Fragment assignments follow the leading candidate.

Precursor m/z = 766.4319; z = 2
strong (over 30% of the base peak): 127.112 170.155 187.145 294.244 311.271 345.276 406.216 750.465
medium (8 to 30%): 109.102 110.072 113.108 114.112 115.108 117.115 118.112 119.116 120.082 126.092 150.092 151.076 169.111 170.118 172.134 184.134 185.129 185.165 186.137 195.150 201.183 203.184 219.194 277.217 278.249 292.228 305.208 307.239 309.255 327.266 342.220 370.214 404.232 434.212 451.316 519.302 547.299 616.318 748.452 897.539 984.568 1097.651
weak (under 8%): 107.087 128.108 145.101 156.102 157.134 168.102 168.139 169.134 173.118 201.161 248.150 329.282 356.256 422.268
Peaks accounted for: none
Call: unknown

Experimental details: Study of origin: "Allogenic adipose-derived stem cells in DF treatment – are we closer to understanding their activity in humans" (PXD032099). The sample derives from Homo sapiens. Sample details: material: wound scraping; clinical group: neuropathic diabetic foot ulcer. The digestion used trypsin. Measured on Q Exactive. Fragment peaks have been charge-reduced to 1+ wherever their charge could be determined.